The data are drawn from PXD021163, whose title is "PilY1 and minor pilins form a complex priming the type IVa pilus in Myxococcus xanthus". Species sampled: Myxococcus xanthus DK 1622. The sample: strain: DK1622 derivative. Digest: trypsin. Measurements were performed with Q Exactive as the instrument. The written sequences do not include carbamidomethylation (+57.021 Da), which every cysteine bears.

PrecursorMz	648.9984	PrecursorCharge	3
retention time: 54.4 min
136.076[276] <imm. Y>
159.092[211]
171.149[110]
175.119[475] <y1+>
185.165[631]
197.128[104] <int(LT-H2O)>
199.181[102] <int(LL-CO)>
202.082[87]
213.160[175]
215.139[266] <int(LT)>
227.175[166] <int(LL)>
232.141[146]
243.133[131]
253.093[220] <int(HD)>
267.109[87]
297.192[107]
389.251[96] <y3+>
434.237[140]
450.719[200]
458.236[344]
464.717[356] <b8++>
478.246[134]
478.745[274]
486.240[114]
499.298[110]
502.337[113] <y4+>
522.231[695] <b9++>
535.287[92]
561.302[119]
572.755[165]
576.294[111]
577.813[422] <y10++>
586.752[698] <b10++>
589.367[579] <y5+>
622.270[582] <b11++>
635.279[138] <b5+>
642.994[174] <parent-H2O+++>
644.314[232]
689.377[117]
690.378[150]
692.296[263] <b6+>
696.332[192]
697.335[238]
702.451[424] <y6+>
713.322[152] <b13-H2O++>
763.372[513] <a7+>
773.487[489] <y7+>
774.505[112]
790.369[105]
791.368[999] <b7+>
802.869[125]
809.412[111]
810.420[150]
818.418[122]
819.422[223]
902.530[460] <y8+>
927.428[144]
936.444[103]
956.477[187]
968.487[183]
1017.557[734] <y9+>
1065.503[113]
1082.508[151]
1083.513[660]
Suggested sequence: GREYEGVHDEAISLLTR, very high, 99%
Precursor error: +1.7 ppm
Matched intensity: 58%
Backbone bonds with an ion: 11 of 16
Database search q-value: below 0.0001
Protein match: Phosphoserine aminotransferase (serC, Q1D2L9)
Position in protein: 42-58
Protein's organism: Myxococcus xanthus
Neutral mass: 1943.973 Da
Order not fixed by the main ion series: G1-E5, L15-T16